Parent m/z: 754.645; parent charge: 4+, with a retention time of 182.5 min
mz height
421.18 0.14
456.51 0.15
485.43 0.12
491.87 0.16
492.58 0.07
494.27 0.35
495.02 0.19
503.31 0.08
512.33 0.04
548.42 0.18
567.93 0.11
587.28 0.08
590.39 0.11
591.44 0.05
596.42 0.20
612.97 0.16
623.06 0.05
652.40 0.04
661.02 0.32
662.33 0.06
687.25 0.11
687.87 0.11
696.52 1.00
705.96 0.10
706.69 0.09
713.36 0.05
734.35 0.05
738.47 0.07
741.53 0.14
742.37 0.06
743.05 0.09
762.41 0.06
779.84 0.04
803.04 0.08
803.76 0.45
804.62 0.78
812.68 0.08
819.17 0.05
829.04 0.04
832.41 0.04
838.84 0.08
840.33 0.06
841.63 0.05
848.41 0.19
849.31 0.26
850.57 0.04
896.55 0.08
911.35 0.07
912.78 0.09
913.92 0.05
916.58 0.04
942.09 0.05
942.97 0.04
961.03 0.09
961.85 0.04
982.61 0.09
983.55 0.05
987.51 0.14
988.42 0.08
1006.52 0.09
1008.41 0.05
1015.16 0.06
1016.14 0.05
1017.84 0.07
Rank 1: (+229.16)-AVDLLVAALEDATLAEGM(+15.99)PQTASAEQR
Match probability: 99%
Lower-ranked matches: none
Modifications: a TMT 6/10/11-plex tag on the N-terminus and oxidation on M18 | Formula: C125[13C]4H216N33[15N]O46S | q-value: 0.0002 | Protein's organism: Paratrimastix pyriformis | Stretches of unproven order: A1-L5, V6-A8, D11-A12, T13-L14, P19-Q20, T21-A22, A24-R27
Fragment ions:
m/z 696.52: y(13)^2
m/z 803.76: y(15)^2
m/z 494.27: y(9)^2
m/z 661.02: y(12)^2 or y(6)
m/z 596.42: y(11)^2
m/z 848.41: b(15)^2
m/z 987.51: y(9)
m/z 741.53: b(5)
m/z 590.39: y(5)
m/z 567.93: y(10)^2
m/z 961.03: y(18)^2
m/z 982.61: b(8)
m/z 503.31: y(4)
m/z 988.42: y(9) iso1
m/z 896.55: y(17)^2
m/z 762.41: y(7)
m/z 742.37: b(5) iso1
m/z 983.55: b(8) iso1
m/z 591.44: y(5) iso1

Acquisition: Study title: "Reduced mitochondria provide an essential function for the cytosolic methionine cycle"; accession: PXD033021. Derived from Paratrimastix pyriformis. Sample details: material: cells; tmt channels: differential centrifugation subcellular fractions (LOPIT). Protease: trypsin. Run on Orbitrap Fusion, fragmented with CID. The fragment scans are low resolution (about ±0.5 m/z).